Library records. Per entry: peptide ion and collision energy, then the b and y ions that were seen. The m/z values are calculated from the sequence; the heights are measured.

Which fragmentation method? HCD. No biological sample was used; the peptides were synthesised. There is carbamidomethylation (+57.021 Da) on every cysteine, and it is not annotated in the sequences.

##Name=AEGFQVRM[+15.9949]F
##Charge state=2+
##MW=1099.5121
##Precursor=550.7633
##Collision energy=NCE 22
[166.086,4] = y1
[201.087,73] = b2
[258.108,22] = b3
[313.122,8] = y2
[348.679,6] = y5^2
[405.177,14] = b4
[422.213,10] = y6^2
[450.723,31] = y7^2
[468.224,20] = b8^2
[469.223,53] = y3
[515.245,18] = y8^2
[533.235,24] = b5
[568.291,47] = y4
[632.304,14] = b6
[696.350,59] = y5
[788.405,8] = b7
[843.418,12] = y6
[900.440,100] = y7
[935.440,2] = b8

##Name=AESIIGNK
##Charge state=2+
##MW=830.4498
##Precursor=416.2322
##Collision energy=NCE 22
[147.113,4] = y1
[201.087,43] = b2
[261.156,2] = y2
[288.119,8] = b3
[316.192,2] = y6^2
[318.177,16] = y3
[380.714,2] = y7^2
[401.203,4] = b4
[431.261,26] = y4
[514.287,2] = b5
[544.345,10] = y5
[631.377,100] = y6
[760.420,6] = y7

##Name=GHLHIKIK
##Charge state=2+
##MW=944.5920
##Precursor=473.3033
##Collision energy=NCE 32
[147.113,30] = y1
[195.088,100] = b2
[260.197,24] = y2
[308.172,29] = b3
[343.708,9] = b6^2
[388.292,21] = y3
[400.250,13] = b7^2
[444.793,9] = y7^2
[445.231,27] = b4
[501.376,15] = y4
[558.315,30] = b5
[638.435,29] = y5
[686.410,10] = b6
[751.519,41] = y6
[799.494,9] = b7

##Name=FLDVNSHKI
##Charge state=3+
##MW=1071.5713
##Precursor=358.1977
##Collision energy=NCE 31
[132.102,33] = y1
[260.197,67] = y2
[261.160,18] = b2
[349.203,13] = y6^2
[376.187,18] = b3
[397.256,56] = y3
[406.717,21] = y7^2
[484.288,28] = y4
[598.331,100] = y5
[697.399,28] = y6
[812.426,51] = y7

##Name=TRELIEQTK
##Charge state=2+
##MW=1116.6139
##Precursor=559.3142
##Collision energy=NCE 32
[147.113,42] = y1
[248.160,50] = y2
[376.219,17] = y3
[500.283,25] = b4
[505.262,17] = y4
[613.367,58] = b5
[742.409,100] = b6
[860.472,17] = y7
[870.468,83] = b7
[971.516,33] = b8

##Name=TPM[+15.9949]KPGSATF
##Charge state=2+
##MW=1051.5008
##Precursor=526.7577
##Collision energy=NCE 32
[166.086,48] = y1
[199.108,14] = b2
[267.134,36] = y2
[338.171,1] = y3
[346.143,1] = b3
[393.694,15] = b8^2
[474.238,6] = b4
[476.234,100] = y9^2
[579.277,26] = y6
[628.312,1] = b6
[707.372,15] = y7
[715.344,3] = b7
[786.381,15] = b8
[854.408,18] = y8
[887.429,10] = b9
[951.460,5] = y9

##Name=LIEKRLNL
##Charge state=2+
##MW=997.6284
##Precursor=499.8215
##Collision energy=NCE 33
[132.102,3] = y1
[227.175,13] = b2
[246.145,2] = y2
[322.216,2] = y5^2
[356.218,2] = b3
[386.737,12] = y6^2
[434.274,3] = b7^2
[443.279,39] = y7^2
[515.330,7] = y4
[640.414,2] = b5
[643.425,27] = y5
[772.468,100] = y6
[867.541,1] = b7
[885.552,17] = y7

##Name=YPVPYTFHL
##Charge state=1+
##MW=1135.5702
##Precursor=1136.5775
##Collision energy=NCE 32
[261.123,21] = b2
[269.161,52] = y2
[360.192,6] = b3
[416.229,17] = y3
[457.245,8] = b4
[517.277,17] = y4
[620.308,4] = b5
[680.340,3] = y5
[721.356,4] = b6
[777.393,100] = y6
[868.424,5] = b7
[876.461,8] = y7
[973.514,6] = y8
[1005.483,15] = b8